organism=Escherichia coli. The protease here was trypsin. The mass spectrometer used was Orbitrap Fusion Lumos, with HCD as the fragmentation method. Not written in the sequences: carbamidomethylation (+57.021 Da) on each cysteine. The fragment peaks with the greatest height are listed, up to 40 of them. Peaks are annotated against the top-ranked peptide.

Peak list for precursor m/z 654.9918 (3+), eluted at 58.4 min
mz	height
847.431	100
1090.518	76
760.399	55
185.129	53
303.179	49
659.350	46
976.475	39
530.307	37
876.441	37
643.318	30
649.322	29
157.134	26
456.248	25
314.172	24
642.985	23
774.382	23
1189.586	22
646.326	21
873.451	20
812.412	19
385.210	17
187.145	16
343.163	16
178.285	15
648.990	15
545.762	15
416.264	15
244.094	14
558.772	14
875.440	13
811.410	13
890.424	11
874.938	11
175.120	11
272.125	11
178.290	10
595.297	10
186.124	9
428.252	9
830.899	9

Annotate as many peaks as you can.
847.431: y8; 1090.518: y10; 760.399: y7; 185.129: b2; 303.179: y3; 659.350: y6; 976.475: y9; 530.307: y5; 649.322: prec-NH3+++; 157.134: a2; 456.248: b5; 314.172: b3; 774.382: b7; 1189.586: y11; 646.326: b6; 873.451: b8; 385.210: b4; 343.163: int(VNE); 648.990: prec-H2O+++; 545.762: y10++; 416.264: y4; 244.094: int(NE); 175.120: y1; 272.125: int(AEA); 595.297: y11++; 428.252: a5

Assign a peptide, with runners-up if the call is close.
- IAEAAW[Trp->Kynurenin]QVNESTENIGAR (good, 90%)